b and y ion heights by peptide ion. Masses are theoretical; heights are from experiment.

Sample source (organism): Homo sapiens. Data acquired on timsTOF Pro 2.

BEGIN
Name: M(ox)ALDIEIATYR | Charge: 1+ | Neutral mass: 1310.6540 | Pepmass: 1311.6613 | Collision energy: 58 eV
# Product m/z,int,ion
439.230,999,y3
510.267,913,y4
623.351,654,y5
752.394,160,y6
802.401,333,b7
865.478,691,y7
980.505,419,y8
1093.589,148,y9
1164.626,987,y10
END

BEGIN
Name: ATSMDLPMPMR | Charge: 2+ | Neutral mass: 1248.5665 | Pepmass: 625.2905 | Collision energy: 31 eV
# Product m/z,int,ion
260.124,919,b3
391.165,919,b4
403.212,999,y3
534.253,346,y4
619.276,573,b6
631.305,320,y5
744.390,533,y6
859.416,466,y7
990.457,786,y8
1077.489,306,y9
END

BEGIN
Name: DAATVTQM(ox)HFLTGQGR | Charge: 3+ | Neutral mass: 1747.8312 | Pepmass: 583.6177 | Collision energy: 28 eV
# Product m/z,int,ion
359.156,414,b4
518.268,414,y5
631.352,481,y6
646.314,821,y11^2
695.848,999,y12^2
746.372,496,y13^2
778.421,355,y7
781.891,303,y14^2
915.480,259,y8
END

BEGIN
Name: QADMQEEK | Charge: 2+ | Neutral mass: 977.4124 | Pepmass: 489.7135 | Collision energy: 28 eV
# Product m/z,int,ion
405.198,589,y3
533.257,487,y4
664.297,487,y5
779.324,756,y6
850.361,999,y7
END

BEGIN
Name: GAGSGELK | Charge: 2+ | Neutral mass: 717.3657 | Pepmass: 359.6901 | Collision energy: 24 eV
# Product m/z,int,ion
273.119,548,b4
446.261,707,y4
533.293,914,y5
590.314,999,y6
661.352,840,y7
END

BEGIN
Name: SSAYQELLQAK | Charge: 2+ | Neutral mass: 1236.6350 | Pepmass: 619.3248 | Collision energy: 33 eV
# Product m/z,int,ion
246.108,777,b3
346.208,500,y3
459.293,934,y4
572.377,361,y5
666.273,620,b6
701.419,999,y6
779.357,314,b7
829.478,971,y7
892.441,324,b8
992.541,675,y8
1020.500,342,b9
1063.578,657,y9
END

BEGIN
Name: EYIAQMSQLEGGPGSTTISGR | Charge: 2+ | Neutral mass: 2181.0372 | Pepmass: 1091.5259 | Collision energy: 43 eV
# Product m/z,int,ion
319.172,706,y3
432.257,806,y4
477.234,788,b4
533.304,110,y5
605.293,504,b5
634.352,238,y6
721.384,467,y7
736.333,440,b6
823.365,495,b7
875.458,422,y9
932.480,999,y10
989.501,550,y11
1064.508,293,b9
1118.544,101,y12
1193.551,394,b10
1231.628,715,y13
1250.572,293,b11
1307.594,202,b12
1404.646,192,b13
1548.700,92,b15
1649.748,504,b16
END

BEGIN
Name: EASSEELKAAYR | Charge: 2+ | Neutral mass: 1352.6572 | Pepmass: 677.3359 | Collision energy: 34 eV
# Product m/z,int,ion
338.182,954,y2
409.219,726,y3
480.257,659,y4
608.352,999,y5
633.236,818,b6
721.436,477,y6
850.478,659,y7
874.415,636,b8
945.452,386,b9
979.521,760,y8
1016.490,613,b10
1066.553,125,y9
1153.585,125,y10
END

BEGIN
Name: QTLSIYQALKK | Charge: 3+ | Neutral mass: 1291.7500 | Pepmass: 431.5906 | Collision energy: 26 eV
# Product m/z,int,ion
230.114,138,b2
275.208,505,y2
294.197,350,y5^2
343.198,368,b3
375.729,620,y6^2
388.292,166,y3
430.230,310,b4
432.271,505,y7^2
459.329,896,y4
475.787,924,y8^2
532.329,505,y9^2
543.314,339,b5
573.830,999,b10^2
582.853,431,y10^2
587.388,706,y5
706.377,316,b6
750.451,838,y6
863.535,126,y7
905.473,149,b8
950.567,201,y8
END

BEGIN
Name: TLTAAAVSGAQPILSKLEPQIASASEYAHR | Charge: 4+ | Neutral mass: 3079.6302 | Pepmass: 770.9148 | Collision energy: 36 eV
# Product m/z,int,ion
215.139,305,b2
312.178,490,y2
316.187,337,b3
381.680,356,y6^2
383.215,471,y3
387.224,955,b4
458.261,433,b5
496.233,445,y9^2
529.298,134,b6
546.278,242,y4
552.775,547,y10^2
628.366,331,b7
665.331,604,y12^2
675.321,369,y5
715.398,363,b8
729.852,331,y13^2
762.353,242,y6
772.420,407,b9
786.394,477,y14^2
833.390,401,y7
843.457,999,b10
876.499,452,b18^2
893.958,286,y16^2
920.422,554,y8
950.500,305,y17^2
971.516,375,b11
991.459,388,y9
1045.596,191,b21^2
1055.568,535,y19^2
1104.543,64,y10
1119.598,363,y20^2
1124.631,261,b23^2
1155.116,363,y21^2
1183.627,407,y22^2
1227.143,541,y23^2
1232.602,146,y11
1276.677,216,y24^2
1329.655,64,y12
END

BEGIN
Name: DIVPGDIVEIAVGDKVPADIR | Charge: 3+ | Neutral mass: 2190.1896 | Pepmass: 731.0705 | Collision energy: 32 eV
# Product m/z,int,ion
229.118,76,b2
288.203,121,y2
328.187,177,b3
425.239,60,b4
482.261,81,b5
571.320,167,y5
627.364,100,y12^2
670.388,162,y6
741.420,143,y14^2
761.412,124,b15^2
797.962,114,y15^2
798.483,43,y7
810.946,81,b16^2
883.986,122,y17^2
913.510,131,y8
932.512,999,y18^2
938.483,41,b9
982.047,170,y19^2
1069.600,17,y10
1140.637,81,y11
1253.721,22,y12
END

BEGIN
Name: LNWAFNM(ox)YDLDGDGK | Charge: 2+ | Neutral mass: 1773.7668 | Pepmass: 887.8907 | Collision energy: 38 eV
# Product m/z,int,ion
204.134,736,y2
228.134,374,b2
319.161,325,y3
376.183,74,y4
414.214,999,b3
485.251,711,b4
491.210,815,y5
604.294,159,y6
632.319,993,b5
719.321,447,y7
746.362,294,b6
882.384,306,y8
893.397,153,b7
1029.419,227,y9
1056.461,135,b8
1143.462,466,y10
1171.488,300,b9
1290.531,319,y11
1361.568,288,y12
1456.620,141,b12
1547.647,80,y13
END

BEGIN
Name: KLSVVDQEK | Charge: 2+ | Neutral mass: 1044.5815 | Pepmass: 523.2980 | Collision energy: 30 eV
# Product m/z,int,ion
276.155,133,y2
329.218,146,b3
404.214,160,y3
428.287,69,b4
519.241,77,y4
527.355,141,b5
618.309,389,y5
642.382,168,b6
717.378,165,y6
770.441,152,b7
804.410,999,y7
899.483,125,b8
917.494,429,y8
END